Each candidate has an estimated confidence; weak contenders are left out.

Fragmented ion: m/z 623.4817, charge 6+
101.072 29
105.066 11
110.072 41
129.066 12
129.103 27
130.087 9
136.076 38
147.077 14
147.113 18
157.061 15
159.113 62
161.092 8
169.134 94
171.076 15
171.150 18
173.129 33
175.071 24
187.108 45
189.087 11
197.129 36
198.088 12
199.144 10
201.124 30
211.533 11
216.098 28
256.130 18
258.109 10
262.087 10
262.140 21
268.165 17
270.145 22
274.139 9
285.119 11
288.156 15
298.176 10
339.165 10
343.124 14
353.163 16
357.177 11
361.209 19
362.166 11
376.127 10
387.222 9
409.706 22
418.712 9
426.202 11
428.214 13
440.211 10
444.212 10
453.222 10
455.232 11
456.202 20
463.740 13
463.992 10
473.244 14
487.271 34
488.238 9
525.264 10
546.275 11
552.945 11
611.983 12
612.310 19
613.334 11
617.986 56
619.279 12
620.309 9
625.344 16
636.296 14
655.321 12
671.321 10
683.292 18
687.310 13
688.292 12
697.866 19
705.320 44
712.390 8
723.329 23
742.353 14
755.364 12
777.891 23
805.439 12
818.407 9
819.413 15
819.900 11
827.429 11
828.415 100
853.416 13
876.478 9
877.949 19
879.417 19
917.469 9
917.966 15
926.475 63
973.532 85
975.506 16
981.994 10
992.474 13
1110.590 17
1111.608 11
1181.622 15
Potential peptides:
* QSSGLYSLSSVVSVTSSSQPVTC(+57.02)NVAHPATNTKVDK | 0.90
Mass error: +1.2 ppm
Matched intensity: 74%
Order taken from the database: Q1-S2, S3-Y6, L8-Q19, N24-V25, T30-K33
Assignments: 828.415 (y(15)²⁺); 169.134 (int(PV-CO)); 973.532 (y(9)); 926.475 (y(17)²⁺); 159.113 (int(SV-CO)); 617.986 (y(17)³⁺); 187.108 (int(SV)); 705.320 (b(7)-H2O); 110.072 (H immonium); 136.076 (Y immonium); 197.129 (int(PV)); 487.271 (y(9)²⁺); 173.129 (int(SL-CO)); 201.124 (int(SL)); 101.072 (a(1)); 216.098 (b(2)); 129.103 (y(1)-H2O); 175.071 (int(SS)); 723.329 (b(7)); 777.891 (y(14)²⁺); 270.145 (int(PAT)); 262.140 (y(2)); 361.209 (y(3)); 877.949 (y(16)²⁺); 697.866 (y(13)²⁺); 171.150 (int(VV-CO)); 147.113 (y(1)); 256.130 (int(SSV-H2O)); 1110.590 (y(10)); 819.413 (y(15)-H2O²⁺); 917.966 (y(17)-NH3²⁺); 157.061 (int(SS-H2O)); 171.076 (int(TS-H2O)); 288.156 (int(SLS)); 1181.622 (y(11)); 636.296 (b(6)); 147.077 (int(SS-CO)); 343.124 (b(4)-NH3); 992.474 (b(10)-H2O); 198.088 (b(2)-H2O); 619.279 (b(6)-NH3); 805.439 (y(7)); 189.087 (int(TS)); 455.232 (b(5)-H2O); 613.334 (int(PATNTK)); 819.900 (y(15)-NH3²⁺); 285.119 (b(3)-H2O); 298.176 (int(PVT)); 199.144 (int(VV)); 981.994 (y(18)-NH3²⁺); 671.321 (int(PVTC(+57.02)NV)); 376.127 (int(TC(+57.02)N)); 262.087 (int(TC(+57.02))); 130.087 (y(1)-NH3); 917.469 (y(17)-H2O²⁺); 876.478 (y(8)); 274.139 (int(SSV)); 387.222 (int(LSSV)); 818.407 (b(8)-H2O); 161.092 (int(TS-CO))

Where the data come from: Species in the dataset: Homo sapiens and Mus musculus. The sample: strain: SH-SY5Y; material: SH-SY5Y cells differentiated into neurons; genotype: SACS knockout; treatment: anti-sacsin immunoprecipitation; extract: sacsin immunoprecipitation eluate; method: Q Exactive HF. The digesting enzyme was trypsin. MS/MS fragmentation: HCD.